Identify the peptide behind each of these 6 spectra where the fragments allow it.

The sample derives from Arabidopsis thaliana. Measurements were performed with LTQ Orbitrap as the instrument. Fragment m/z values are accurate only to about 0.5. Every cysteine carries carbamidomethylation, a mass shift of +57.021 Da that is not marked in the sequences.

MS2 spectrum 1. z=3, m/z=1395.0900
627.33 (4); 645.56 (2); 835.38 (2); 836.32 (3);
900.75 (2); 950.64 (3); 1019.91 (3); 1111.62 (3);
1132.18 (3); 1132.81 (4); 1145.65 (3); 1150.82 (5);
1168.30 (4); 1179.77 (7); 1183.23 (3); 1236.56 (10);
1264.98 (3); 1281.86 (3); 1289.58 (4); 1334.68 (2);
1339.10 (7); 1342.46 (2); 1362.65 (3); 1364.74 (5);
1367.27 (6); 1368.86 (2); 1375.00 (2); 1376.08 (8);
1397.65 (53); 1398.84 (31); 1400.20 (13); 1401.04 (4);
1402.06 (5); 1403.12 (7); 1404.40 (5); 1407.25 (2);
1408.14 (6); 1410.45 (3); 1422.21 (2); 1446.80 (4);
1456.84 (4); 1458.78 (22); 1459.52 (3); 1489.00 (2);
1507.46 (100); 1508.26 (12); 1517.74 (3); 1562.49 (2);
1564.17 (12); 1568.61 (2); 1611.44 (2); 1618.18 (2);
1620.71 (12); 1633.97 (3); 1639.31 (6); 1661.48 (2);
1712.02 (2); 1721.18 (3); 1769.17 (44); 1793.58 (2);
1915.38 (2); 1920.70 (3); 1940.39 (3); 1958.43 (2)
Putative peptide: no confident match

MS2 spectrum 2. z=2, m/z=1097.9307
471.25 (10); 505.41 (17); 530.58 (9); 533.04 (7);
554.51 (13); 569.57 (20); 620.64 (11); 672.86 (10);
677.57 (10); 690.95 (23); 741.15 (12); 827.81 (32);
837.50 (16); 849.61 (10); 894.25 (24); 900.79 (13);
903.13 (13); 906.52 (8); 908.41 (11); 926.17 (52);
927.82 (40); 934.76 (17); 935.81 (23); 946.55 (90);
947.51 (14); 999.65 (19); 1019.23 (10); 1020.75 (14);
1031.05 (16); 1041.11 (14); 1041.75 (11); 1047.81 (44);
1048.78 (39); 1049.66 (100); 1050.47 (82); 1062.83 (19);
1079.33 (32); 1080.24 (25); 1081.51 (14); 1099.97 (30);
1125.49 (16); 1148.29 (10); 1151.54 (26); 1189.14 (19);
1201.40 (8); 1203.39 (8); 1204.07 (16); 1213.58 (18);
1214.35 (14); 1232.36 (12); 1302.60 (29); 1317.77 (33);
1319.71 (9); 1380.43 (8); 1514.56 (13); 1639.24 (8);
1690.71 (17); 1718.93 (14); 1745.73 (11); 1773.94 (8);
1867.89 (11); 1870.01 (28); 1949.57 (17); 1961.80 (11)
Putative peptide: NPNPEEVNSS(ph)TPGGDDSENR (confidence 0.60); alternatively NPNPEEVNSST(ph)PGGDDSENR (confidence 0.20); alternatively NPNPEEVNS(ph)STPGGDDSENR (confidence 0.15)
Fragment matches, assuming the first:
946.55: y9
1047.81: y10
1317.77: y13-H3PO4
1870.01: y17
1151.54: b11-H3PO4
935.81: y17 2+
505.41: y4
1690.71: b16
947.51: y9 isotope
1041.11: y19 2+
1514.56: y14
620.64: y5
849.61: y8
1203.39: y12-H3PO4

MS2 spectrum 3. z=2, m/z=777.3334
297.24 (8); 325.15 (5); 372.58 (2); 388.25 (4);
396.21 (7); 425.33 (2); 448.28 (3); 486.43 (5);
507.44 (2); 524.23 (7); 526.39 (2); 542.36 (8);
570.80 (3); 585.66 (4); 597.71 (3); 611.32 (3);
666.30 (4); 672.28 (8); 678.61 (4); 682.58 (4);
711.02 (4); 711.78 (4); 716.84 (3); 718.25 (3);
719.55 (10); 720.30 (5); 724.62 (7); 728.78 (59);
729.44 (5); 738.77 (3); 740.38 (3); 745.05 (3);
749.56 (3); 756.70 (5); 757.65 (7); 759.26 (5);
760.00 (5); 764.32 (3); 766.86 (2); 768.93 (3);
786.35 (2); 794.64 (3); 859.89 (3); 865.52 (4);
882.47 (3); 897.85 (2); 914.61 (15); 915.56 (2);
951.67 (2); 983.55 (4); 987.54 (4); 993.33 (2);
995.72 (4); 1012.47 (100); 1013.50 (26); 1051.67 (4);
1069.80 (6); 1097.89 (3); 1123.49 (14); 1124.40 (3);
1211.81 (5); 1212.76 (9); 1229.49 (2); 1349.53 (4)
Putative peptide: ENVAQPENSVGS(ph)SR (confidence 0.55); alternatively ENVAQPENSVGSS(ph)R (confidence 0.40)
Fragment matches, assuming the first:
1012.47: y9
728.78: p-H3PO4 2+
1013.50: y9 isotope
914.61: y9-H3PO4
1123.49: y10-NH3
1212.76: y12-H3PO4
542.36: b5
672.28: y6
396.21: b4-H2O
524.23: b5-H2O
325.15: b3-H2O
486.43: y4
388.25: y4-H3PO4
1051.67: b10-NH3
865.52: b8-NH3
611.32: a6
882.47: b8
1124.40: y10-NH3 isotope
786.35: y7

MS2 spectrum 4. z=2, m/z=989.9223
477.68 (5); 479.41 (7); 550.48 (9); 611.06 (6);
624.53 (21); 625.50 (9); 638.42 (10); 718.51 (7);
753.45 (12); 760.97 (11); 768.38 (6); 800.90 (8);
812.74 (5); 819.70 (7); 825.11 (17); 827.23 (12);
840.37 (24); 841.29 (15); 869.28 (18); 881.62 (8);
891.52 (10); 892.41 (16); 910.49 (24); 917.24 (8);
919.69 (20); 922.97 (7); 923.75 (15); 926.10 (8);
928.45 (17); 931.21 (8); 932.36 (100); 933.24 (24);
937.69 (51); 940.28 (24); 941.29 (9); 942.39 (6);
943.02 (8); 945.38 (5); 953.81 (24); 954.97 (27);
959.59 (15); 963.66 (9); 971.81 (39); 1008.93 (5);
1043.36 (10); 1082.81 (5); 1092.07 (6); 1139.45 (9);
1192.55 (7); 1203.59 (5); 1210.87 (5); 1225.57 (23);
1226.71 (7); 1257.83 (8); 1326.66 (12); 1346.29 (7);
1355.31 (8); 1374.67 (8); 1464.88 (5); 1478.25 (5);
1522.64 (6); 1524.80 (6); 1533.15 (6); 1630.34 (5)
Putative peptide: VQETS(ph)EGSQLSEFQSSR (confidence 0.65); alternatively VQET(ph)SEGSQLSEFQSSR (confidence 0.30); alternatively VQETSEGS(ph)QLSEFQSSR (confidence 0.05)
Fragment matches, assuming the first:
840.37: y7
1225.57: y11
624.53: y5
928.45: b9-H3PO4
841.29: y7 isotope
753.45: y6
891.52: y16-H3PO4 2+
1139.45: b10
1257.83: b12-H3PO4
1524.80: y14-H3PO4

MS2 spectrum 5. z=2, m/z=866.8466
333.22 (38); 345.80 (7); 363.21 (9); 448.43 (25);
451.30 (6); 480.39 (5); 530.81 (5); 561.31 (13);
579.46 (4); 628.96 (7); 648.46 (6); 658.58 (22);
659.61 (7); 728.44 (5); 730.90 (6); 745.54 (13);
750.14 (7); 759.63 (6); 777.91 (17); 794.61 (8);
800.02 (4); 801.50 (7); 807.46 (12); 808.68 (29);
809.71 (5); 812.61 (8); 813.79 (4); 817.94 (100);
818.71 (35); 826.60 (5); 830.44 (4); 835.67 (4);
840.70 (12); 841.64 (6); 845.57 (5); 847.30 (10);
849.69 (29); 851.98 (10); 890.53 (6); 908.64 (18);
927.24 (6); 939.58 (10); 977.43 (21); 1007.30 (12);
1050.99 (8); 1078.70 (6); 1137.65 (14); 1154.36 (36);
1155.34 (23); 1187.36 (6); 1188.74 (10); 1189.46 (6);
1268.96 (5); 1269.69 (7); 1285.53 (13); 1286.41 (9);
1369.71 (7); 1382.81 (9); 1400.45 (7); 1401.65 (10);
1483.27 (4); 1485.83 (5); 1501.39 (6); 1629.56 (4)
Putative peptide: SEM(ox)SQSQNS(ph)PIDTGR (confidence 0.98)
Cleavages seen: 8 of 14
Fragment matches:
817.94: p-H3PO4 2+
333.22: y3
1154.36: y10
448.43: y4
1155.34: y10 isotope
658.58: y6
977.43: b9-H3PO4
908.64: b8
1137.65: y10-NH3
1285.53: b11
561.31: y5 or b5-H2O
807.46: y7-H2O
939.58: y8
1286.41: b11 isotope
794.61: b7
659.61: y6 isotope
1400.45: b12
1369.71: y12
648.46: b6-H2O
451.30: b4
890.53: b8-H2O
579.46: b5

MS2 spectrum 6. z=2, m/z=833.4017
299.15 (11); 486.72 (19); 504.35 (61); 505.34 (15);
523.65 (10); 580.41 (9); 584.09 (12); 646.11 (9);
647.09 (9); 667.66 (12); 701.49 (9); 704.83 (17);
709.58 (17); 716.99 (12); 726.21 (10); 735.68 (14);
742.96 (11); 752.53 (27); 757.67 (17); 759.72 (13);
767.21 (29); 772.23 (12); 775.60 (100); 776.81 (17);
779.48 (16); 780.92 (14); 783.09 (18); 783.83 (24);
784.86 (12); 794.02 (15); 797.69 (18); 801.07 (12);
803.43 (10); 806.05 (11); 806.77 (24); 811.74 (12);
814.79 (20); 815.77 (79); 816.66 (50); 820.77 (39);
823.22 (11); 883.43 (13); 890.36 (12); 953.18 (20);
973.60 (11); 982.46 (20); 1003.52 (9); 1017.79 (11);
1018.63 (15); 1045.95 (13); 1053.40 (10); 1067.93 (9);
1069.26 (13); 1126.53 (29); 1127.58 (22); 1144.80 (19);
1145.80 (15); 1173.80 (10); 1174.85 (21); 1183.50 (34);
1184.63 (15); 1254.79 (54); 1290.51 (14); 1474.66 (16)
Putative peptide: LANIAGGSS(ph)PTIQSNR (confidence 0.95)
Cleavages seen: 8 of 15
Fragment matches:
815.77: y7
504.35: y4
1254.79: y12
816.66: y7 isotope
1183.50: y11
1126.53: y10
1127.58: y10 isotope
982.46: y8
1474.66: b15-NH3
505.34: y4 isotope
1184.63: y11 isotope
1290.51: b13
299.15: b3
580.41: b7-NH3
701.49: y6-NH3